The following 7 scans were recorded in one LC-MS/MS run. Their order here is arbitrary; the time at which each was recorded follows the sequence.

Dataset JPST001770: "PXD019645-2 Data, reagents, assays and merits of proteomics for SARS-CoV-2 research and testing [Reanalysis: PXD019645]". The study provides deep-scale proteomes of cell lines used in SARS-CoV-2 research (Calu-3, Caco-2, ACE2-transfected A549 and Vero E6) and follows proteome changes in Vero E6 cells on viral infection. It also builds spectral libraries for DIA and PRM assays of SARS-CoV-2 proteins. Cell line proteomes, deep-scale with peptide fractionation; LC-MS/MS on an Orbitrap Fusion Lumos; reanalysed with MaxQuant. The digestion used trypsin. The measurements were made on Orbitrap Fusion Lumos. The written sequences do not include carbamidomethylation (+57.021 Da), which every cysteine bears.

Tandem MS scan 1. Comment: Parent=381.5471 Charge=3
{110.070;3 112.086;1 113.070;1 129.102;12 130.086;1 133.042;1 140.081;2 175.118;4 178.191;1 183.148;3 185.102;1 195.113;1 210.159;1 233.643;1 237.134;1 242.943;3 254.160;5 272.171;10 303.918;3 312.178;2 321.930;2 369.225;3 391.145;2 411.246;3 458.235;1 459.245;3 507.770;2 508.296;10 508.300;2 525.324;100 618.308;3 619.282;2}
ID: KVSSTDPRPR
Estimated probability: 99%
Alternatives: none found
Ions assigned: 175.118 is y1 +R, 272.171 is y2 +P, 525.324 is y4 +PR, 458.235 is y8²⁺, 507.770 is y9²⁺ +V, 618.308 is b6, 254.160 is y2-H2O, 411.246 is y3-NH3, 508.300 is y4-NH3, 210.159 is b2-H2O, 391.145 is int. SSTD, 112.086 is imm R-NH3
RT (min): 2.3

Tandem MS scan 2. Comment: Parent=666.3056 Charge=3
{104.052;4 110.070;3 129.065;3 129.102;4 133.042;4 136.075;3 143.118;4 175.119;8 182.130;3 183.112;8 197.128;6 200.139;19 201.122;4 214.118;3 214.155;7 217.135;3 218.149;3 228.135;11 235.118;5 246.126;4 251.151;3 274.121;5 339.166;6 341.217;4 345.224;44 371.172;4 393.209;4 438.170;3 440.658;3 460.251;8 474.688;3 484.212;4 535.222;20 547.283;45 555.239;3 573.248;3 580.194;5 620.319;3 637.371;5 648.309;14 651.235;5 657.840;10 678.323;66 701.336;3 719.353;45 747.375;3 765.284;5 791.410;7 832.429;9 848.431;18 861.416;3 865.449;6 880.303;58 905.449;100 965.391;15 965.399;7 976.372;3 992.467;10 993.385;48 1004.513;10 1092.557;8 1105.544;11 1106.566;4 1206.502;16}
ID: DDDPHANDLVGGLMSDGLR
Estimated probability: 99%
Alternatives: none found
Ions assigned: 175.119 is y1 +R, 345.224 is y3 +GL, 460.251 is y4 +D, 547.283 is y5 +S, 678.323 is y6 +M, 791.410 is y7 +L, 848.431 is y8 +G, 905.449 is y9 +G, 1004.513 is y10 +V, 580.194 is b5, 651.235 is b6 +A, 765.284 is b7 +N, 880.303 is b8 +D, 440.658 is b8²⁺, 993.385 is b9 +L, 1206.502 is b12 +VGG, 976.372 is b9-NH3, 965.391 is a9, 214.118 is int. VGG, 228.135 is int. GGL, 235.118 is int. PH, 438.170 is int. HAND, 535.222 is int. PHAND, 648.309 is int. PHANDL, 104.052 is imm M, 110.070 is imm H
RT (min): 13.4

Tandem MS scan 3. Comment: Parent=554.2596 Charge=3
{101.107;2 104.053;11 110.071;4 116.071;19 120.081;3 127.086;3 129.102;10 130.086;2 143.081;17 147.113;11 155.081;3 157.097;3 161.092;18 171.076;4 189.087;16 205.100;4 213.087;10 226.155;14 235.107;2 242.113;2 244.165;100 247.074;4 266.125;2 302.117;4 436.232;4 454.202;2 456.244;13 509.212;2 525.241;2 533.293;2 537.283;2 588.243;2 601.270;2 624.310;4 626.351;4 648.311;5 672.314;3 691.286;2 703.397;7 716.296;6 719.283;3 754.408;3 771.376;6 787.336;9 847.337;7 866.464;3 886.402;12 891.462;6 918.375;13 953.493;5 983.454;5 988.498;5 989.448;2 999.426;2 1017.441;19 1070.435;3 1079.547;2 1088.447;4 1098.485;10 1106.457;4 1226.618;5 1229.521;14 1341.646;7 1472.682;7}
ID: STMDFSTHQAVPDPK
Estimated probability: 99%
Alternatives: none found
Ions assigned: 147.113 is y1 +K, 244.165 is y2 +P, 456.244 is y4 +PD, 626.351 is y6 +AV, 754.408 is y7 +Q, 891.462 is y8 +H, 1079.547 is y10 +ST, 1226.618 is y11 +F, 1341.646 is y12 +D, 1472.682 is y13 +M, 189.087 is b2 +ST, 1106.457 is b10, 129.102 is y1-H2O, 130.086 is y1-NH3, 226.155 is y2-H2O, 171.076 is b2-H2O, 302.117 is b3-H2O, 509.212 is b9-H2O²⁺, 1088.447 is b10-H2O, 161.092 is a2, 213.087 is int. PD, 235.107 is int. FS, 247.074 is int. MD, 266.125 is int. HQ, 436.232 is int. HQAV, 454.202 is int. STHQ, 101.107 is imm K, 104.053 is imm M, 110.071 is imm H, 120.081 is imm F
RT (min): 7.6

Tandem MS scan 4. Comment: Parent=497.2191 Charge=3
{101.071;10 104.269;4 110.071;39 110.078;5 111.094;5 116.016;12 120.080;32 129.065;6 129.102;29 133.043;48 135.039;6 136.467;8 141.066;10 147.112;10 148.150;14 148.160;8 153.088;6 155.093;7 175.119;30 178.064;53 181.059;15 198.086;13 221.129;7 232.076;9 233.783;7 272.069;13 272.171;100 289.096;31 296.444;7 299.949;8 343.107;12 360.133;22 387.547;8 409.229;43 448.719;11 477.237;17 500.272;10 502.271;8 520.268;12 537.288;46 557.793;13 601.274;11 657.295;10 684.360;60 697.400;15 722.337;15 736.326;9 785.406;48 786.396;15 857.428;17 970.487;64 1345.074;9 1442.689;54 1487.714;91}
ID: CQACGQTFQHPR
Estimated probability: 99%
Alternatives: none found
Ions assigned: 175.119 is y1 +R, 272.171 is y2 +P, 409.229 is y3 +H, 537.288 is y4 +Q, 684.360 is y5 +F, 785.406 is y6 +T, 970.487 is y8 +GQ, 601.274 is y10²⁺ +AC, 289.096 is b2 +CQ, 360.133 is b3 +A, 520.268 is y4-NH3, 448.719 is y7-NH3²⁺, 477.237 is y8-NH3²⁺, 272.069 is b2-NH3, 343.107 is b3-NH3, 133.043 is a1, 232.076 is int. AC, 101.071 is imm Q, 110.071 is imm H, 120.080 is imm F
RT (min): 3.6

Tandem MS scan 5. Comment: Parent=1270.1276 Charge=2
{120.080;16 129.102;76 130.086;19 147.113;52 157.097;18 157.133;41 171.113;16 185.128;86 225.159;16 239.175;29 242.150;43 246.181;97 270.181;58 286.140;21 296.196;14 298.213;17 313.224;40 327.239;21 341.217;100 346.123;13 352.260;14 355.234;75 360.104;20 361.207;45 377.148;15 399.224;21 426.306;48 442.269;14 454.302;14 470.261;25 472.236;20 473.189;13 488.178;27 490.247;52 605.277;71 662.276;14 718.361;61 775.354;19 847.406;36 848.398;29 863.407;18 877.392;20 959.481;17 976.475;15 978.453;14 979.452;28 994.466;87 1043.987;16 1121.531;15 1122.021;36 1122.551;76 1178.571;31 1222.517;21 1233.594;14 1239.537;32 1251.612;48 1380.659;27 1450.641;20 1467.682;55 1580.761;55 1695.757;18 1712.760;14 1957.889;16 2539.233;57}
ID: LAIGVEGGFDLSEEKFELDEDVK
Estimated probability: 99%
Alternatives: none found
Ions assigned: 147.113 is y1 +K, 246.181 is y2 +V, 361.207 is y3 +D, 490.247 is y4 +E, 605.277 is y5 +D, 718.361 is y6 +L, 847.406 is y7 +E, 994.466 is y8 +F, 1251.612 is y10 +EK, 1380.659 is y11 +E, 1467.682 is y12 +S, 1580.761 is y13 +L, 848.398 is y14²⁺ +D, 1121.531 is y20²⁺, 185.128 is b2 +LA, 298.213 is b3 +I, 355.234 is b4 +G, 454.302 is b5 +V, 959.481 is b10, 129.102 is y1-H2O, 130.086 is y1-NH3, 472.236 is y4-H2O, 1233.594 is y10-H2O, 1450.641 is y12-NH3, 157.133 is a2, 327.239 is a4, 426.306 is a5, 2539.233 is p, 157.097 is int. GV, 171.113 is int. IG, 242.150 is int. AIG, 270.181 is int. IGV, 286.140 is int. GVE, 341.217 is int. AIGV, 346.123 is int. SEE, 360.104 is int. DED, 377.148 is int. GGFD, 399.224 is int. IGVE, 473.189 is int. LDED, 120.080 is imm F
RT (min): 14.5

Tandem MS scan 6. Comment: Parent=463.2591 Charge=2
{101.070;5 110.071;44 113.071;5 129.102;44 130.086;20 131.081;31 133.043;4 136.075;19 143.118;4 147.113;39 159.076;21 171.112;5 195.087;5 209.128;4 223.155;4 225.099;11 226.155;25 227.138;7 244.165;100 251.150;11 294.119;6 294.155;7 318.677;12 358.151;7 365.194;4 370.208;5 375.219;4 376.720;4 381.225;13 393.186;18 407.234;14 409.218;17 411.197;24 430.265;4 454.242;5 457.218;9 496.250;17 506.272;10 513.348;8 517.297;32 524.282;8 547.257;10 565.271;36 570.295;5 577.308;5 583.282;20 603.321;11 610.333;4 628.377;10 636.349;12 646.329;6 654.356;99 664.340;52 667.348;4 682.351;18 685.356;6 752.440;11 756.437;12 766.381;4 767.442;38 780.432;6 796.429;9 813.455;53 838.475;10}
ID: SALHSSVPK
Estimated probability: 99%
Alternatives: none found
Ions assigned: 147.113 is y1 +K, 244.165 is y2 +P, 430.265 is y4 +SV, 517.297 is y5 +S, 654.356 is y6 +H, 767.442 is y7 +L, 838.475 is y8 +A, 159.076 is b2 +SA, 409.218 is b4 +LH, 496.250 is b5 +S, 583.282 is b6 +S, 682.351 is b7 +V, 129.102 is y1-H2O, 130.086 is y1-NH3, 226.155 is y2-H2O, 227.138 is y2-NH3, 636.349 is y6-H2O, 318.677 is y6-H2O²⁺, 375.219 is y7-H2O²⁺, 565.271 is b6-H2O, 664.340 is b7-H2O, 131.081 is a2, 381.225 is a4, 223.155 is int. LH-CO, 225.099 is int. HS, 251.150 is int. LH, 411.197 is int. HSSV, 110.071 is imm H
RT (min): 3.3

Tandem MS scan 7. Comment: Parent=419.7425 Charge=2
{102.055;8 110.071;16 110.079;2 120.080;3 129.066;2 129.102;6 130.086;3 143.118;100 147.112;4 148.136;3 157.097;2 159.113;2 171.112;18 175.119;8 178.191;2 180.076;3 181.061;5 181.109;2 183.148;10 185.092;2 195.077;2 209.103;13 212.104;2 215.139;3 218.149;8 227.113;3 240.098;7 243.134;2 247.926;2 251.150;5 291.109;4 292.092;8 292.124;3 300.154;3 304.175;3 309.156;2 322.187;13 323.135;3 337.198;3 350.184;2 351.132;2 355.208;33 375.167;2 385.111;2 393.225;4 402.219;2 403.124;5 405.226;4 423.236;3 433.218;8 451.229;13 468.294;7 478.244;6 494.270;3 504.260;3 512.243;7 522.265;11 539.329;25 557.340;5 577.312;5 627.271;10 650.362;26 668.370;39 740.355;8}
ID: GLEAIHAK
Estimated probability: 99%
Alternatives: none found
Ions assigned: 147.112 is y1 +K, 218.149 is y2 +A, 355.208 is y3 +H, 468.294 is y4 +I, 539.329 is y5 +A, 668.370 is y6 +E, 171.112 is b2 +GL, 300.154 is b3 +E, 129.102 is y1-H2O, 130.086 is y1-NH3, 337.198 is y3-H2O, 650.362 is y6-H2O, 143.118 is a2, 181.109 is int. HA-CO, 209.103 is int. HA, 215.139 is int. LE-CO, 243.134 is int. LE, 251.150 is int. IH, 322.187 is int. AIH, 393.225 is int. AIHA, 451.229 is int. EAIH, 102.055 is imm E, 110.071 is imm H
RT (min): 4.6